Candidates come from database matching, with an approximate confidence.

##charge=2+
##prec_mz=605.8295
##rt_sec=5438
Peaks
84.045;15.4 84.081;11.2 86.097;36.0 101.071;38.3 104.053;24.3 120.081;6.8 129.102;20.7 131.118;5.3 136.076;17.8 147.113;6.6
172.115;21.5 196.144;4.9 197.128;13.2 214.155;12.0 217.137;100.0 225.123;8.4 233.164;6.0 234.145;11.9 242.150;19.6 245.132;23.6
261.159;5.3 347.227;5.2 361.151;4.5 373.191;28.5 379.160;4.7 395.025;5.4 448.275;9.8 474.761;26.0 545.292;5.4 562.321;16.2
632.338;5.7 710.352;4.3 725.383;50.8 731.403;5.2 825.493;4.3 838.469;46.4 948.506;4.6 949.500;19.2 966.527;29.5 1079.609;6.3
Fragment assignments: 147.113 [y1+]; 234.145 [y2+]; 347.227 [y3+]; 448.275 [y4+]; 562.321 [y5+]; 725.383 [y6+]; 838.469 [y7+]; 966.527 [y8+]; 1079.609 [y9+]; 245.132 [b2+]; 373.191 [b3+]; 129.102 [y1-H2O+]; 545.292 [y5-NH3+]; 949.500 [y8-NH3+]; 474.761 [y8-H2O++]; 217.137 [a2+]; 214.155 [internal-LQ-CO]; 242.150 [internal-LQ]; 361.151 [internal-YNT-H2O]; 379.160 [internal-YNT]; 84.045 [Imm-Q-NH3]; 84.081 [Imm-K-NH3]; 86.097 [Imm-L/I]; 101.071 [Imm-Q]; 104.053 [Imm-M]; 136.076 [Imm-Y]
Leading candidate: MLQIYNTLSK (0.99)
Mods: none
Theoretical neutral mass: 1209.6427 Da
Organism: Pseudomonas aeruginosa
Order not fixed by the main ion series: none

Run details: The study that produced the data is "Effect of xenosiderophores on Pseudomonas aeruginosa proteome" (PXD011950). The biological material was derived from Pseudomonas aeruginosa PAO1. Experimental condition: strain: PAO1; material: cell lysate; medium: iron-starvation medium. The protease used was trypsin. Run on Q Exactive.